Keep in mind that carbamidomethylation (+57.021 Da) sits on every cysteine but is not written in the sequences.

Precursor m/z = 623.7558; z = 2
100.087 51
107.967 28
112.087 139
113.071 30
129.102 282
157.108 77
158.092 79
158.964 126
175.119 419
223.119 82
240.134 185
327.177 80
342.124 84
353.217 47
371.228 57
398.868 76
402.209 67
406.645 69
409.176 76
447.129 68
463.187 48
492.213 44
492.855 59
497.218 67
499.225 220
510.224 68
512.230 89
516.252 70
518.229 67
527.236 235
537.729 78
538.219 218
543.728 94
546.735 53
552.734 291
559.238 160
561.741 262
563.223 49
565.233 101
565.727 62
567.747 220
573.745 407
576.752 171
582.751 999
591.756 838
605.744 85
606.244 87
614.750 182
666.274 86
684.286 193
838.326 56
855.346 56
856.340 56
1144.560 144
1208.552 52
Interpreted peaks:
175.119  y1 +R
409.176  b3 +E[Cation:Ca]KI
538.219  b4 +E
838.326  b7 +ENG
463.187  b8(2+) +S
157.108  y1-H2O
158.092  y1-NH3
402.209  y4-CH4SO
516.252  y5-CH4SO
563.223  y5-NH3
510.224  a4
591.756  precursor-CH4SO(2+)
614.750  precursor-H2O(2+)
112.087  imm. R-NH3
Potential peptides:
1. EKIEENGSM[Oxidation]R with a calcium ion in place of two protons (+37.947 Da); the site is not settled 0.35

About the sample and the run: The sample was taken from Rattus norvegicus. Conditions of this sample: method: nanoLC-MS/MS, data-dependent acquisition, label-free. The proteins were cleaved with trypsin.